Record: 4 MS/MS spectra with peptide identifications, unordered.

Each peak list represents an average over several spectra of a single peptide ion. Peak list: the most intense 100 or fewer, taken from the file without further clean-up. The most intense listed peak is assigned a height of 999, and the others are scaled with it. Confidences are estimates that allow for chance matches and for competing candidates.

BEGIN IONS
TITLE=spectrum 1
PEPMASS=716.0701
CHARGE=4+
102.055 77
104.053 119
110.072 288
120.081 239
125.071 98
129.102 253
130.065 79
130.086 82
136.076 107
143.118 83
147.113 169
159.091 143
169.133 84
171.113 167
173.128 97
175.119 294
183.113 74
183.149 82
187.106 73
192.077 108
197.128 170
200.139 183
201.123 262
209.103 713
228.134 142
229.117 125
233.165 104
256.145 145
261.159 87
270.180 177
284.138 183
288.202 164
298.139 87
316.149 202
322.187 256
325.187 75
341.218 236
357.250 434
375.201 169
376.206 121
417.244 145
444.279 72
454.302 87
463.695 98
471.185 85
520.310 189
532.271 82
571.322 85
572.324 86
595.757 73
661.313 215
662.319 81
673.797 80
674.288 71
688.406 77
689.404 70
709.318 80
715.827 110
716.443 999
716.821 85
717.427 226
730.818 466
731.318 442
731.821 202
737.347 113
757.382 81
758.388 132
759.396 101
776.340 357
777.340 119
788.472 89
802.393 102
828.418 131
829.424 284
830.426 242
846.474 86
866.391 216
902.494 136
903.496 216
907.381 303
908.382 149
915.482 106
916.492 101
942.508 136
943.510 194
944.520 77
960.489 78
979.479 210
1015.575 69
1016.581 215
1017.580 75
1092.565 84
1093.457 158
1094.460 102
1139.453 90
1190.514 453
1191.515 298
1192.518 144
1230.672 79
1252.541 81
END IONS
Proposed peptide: AHIGGN[Deamidated]GTAGEWGHN[Deamidated]PLPWMDEDELR (very strong, 99%)
Modified residues: deamidation on N6 and deamidation on N15
Bond coverage: 13 of 25
Ions assigned: 175.119 = y1, 288.202 = y2, 417.244 = y3, 532.271 = y4, 661.313 = y5, 776.340 = y6, 907.381 = y7, 1093.457 = y8, 1190.514 = y9, 595.757 = y9^2, 209.103 = b2, 322.187 = b3, 709.318 = b8, 673.797 = b14^2, 228.134 = int. IGG, 102.055 = immonium E, 104.053 = immonium M, 110.072 = immonium H, 159.091 = immonium W, 662.319 = y5 13C, 674.288 = b14^2 13C, 777.340 = y6 13C, 908.382 = y7 13C, 1094.460 = y8 13C, 1191.515 = y9 13C, 1192.518 = y9 13C2

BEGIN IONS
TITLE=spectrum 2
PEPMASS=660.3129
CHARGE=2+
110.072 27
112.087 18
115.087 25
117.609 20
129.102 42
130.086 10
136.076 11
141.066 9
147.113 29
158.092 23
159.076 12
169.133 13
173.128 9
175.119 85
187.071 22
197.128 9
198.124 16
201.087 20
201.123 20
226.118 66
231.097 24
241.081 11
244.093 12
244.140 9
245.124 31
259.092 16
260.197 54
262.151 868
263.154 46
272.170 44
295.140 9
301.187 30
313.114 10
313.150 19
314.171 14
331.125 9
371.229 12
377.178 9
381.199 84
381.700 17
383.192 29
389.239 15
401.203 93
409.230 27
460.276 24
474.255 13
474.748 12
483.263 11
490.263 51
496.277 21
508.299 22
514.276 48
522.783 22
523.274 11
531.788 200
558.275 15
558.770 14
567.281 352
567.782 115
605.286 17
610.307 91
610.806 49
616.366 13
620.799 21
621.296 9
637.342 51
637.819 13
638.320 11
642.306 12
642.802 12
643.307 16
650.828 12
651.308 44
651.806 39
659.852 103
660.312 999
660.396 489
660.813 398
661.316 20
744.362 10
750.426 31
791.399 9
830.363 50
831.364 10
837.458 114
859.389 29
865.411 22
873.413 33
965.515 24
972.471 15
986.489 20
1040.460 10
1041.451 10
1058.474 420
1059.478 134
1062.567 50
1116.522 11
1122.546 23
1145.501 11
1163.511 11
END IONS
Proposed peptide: ADGSLDRDLDSR (very strong, 99%)
Modified residues: none
Bond coverage: 9 of 11
Ions assigned: 175.119 = y1, 262.151 = y2, 377.178 = y3, 490.263 = y4, 605.286 = y5, 381.199 = y6^2, 567.281 = y10^2, 187.071 = b2, 244.093 = b3, 331.125 = b4, 830.363 = b8, 1058.474 = b10, 1145.501 = b11, 158.092 = y1-NH3, 244.140 = y2-H2O, 245.124 = y2-NH3, 744.362 = y6-NH3, 859.389 = y7-NH3, 972.471 = y8-NH3, 1116.522 = y10-NH3, 558.275 = y10-H2O^2, 313.114 = b4-H2O, 1040.460 = b10-H2O, 159.076 = a2, 651.308 = parent-H2O^2, 660.312 = parent^2, 173.128 = int. SL-CO, 201.123 = int. SL, 112.087 = immonium R-NH3, 263.154 = y2 13C, 381.700 = y6^2 13C, 558.770 = y10-H2O^2 13C, 567.782 = y10^2 13C, 651.806 = parent-H2O^2 13C, 660.813 = parent^2 13C, 661.316 = parent^2 13C2, 831.364 = b8 13C, 1041.451 = b10-H2O 13C, 1059.478 = b10 13C

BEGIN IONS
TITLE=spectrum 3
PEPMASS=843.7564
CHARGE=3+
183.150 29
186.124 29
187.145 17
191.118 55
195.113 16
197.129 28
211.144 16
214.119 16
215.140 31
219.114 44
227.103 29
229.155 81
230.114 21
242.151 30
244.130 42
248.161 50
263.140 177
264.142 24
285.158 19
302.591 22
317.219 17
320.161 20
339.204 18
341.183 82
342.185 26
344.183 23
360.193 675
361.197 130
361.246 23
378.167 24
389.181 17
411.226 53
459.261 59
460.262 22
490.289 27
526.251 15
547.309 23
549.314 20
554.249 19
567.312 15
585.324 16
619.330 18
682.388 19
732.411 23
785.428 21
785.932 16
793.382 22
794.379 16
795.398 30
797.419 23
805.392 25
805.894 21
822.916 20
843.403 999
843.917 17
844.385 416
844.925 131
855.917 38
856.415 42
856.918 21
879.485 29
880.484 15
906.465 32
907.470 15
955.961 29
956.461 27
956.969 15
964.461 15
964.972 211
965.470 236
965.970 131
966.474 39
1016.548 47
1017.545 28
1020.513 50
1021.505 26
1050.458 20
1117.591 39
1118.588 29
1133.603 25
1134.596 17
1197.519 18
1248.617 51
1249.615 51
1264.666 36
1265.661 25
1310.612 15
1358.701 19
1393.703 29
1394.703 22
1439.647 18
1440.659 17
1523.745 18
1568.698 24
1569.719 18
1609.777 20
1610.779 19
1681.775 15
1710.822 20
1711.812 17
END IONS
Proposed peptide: AFTSEEFTHFLEELTKQYPIV (strong, 90%)
Modified residues: none
Bond coverage: 9 of 20
Ions assigned: 219.114 = b2, 320.161 = b3, 1050.458 = b9, 1197.519 = b10, 1310.612 = b11, 1439.647 = b12, 1568.698 = b13, 1681.775 = b14, 955.961 = b16^2, 389.181 = b4-H2O, 191.118 = a2, 956.461 = b16^2 13C, 956.969 = b16^2 13C2, 1440.659 = b12 13C, 1569.719 = b13 13C

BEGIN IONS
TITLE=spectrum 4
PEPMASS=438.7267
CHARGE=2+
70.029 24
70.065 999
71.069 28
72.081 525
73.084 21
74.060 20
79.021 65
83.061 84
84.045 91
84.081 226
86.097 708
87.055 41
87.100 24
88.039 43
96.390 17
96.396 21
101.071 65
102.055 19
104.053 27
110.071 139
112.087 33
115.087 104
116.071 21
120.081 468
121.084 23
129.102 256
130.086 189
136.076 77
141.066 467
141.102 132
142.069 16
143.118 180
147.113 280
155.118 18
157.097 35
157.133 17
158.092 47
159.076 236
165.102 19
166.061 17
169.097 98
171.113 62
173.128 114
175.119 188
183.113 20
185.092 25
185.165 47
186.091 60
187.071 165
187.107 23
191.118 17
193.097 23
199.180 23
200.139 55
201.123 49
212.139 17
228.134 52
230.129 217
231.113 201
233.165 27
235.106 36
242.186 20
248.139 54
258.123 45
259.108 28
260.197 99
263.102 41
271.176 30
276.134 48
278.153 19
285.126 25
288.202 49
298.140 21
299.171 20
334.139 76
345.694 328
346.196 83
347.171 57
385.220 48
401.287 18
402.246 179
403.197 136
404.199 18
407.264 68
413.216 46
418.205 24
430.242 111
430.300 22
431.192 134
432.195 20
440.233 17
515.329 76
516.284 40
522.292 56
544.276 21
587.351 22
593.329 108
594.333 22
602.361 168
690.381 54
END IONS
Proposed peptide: ADPADFLK (very strong, 99%)
Modified residues: none
Bond coverage: 6 of 7
Ions assigned: 147.113 = y1, 260.197 = y2, 407.264 = y3, 522.292 = y4, 593.329 = y5, 690.381 = y6, 345.694 = y6^2, 187.071 = b2, 129.102 = y1-H2O, 130.086 = y1-NH3, 242.186 = y2-H2O, 159.076 = a2, 141.102 = int. PA-CO, 169.097 = int. PA, 235.106 = int. DF-CO, 263.102 = int. DF, 334.139 = int. ADF, 431.192 = int. PADF, 544.276 = int. PADFL, 70.065 = immonium P, 84.081 = immonium K-NH3, 86.097 = immonium L/I, 88.039 = immonium D, 120.081 = immonium F, 71.069 = immonium P 13C, 87.100 = immonium L/I 13C, 121.084 = immonium F 13C, 346.196 = y6^2 13C, 432.195 = int. PADF 13C, 594.333 = y5 13C

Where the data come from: Sampled organism(s): Escherichia coli. The technique used to fragment the peptides was HCD.